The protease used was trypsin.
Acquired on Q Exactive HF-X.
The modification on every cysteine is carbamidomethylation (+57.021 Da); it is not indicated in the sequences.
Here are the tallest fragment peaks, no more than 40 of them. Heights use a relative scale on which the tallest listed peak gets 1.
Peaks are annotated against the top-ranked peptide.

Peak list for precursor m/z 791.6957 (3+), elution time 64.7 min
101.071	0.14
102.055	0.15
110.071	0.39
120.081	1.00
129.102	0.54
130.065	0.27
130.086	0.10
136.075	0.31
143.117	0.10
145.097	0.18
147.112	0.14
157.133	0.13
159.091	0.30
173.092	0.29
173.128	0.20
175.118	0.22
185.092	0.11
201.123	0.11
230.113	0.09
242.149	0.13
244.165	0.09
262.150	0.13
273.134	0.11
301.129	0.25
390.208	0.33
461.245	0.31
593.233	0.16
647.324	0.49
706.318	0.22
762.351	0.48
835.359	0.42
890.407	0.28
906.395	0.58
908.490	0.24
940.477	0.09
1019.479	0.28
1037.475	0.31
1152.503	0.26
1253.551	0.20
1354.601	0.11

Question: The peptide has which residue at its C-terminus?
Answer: R, arginine.

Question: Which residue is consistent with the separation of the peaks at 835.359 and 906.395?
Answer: The distance between the peaks is 71.036, which fits the residue mass of alanine (A), 71.037.

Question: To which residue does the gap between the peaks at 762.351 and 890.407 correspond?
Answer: The peaks are 128.056 apart, matching glutamine (Q) with residue mass 128.059.

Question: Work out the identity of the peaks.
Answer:
ion	m/z
y1	175.118
y2	262.150
y4	390.208
y5	461.245
y6	647.324
y7	762.351
y8	890.407
y9	1037.475
y10	1152.503
y11	1253.551
y12	1354.601
b2	301.129
b4	593.233
b5	706.318
b6	835.359
b7	906.395
b8	1019.479
a2	273.134
imm(Q)	101.071
imm(E)	102.055
imm(H)	110.071
imm(F)	120.081
imm(Y)	136.075
imm(W)	159.091

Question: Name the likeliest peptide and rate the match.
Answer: HYYELEALTTDFQDWAGASR [99%]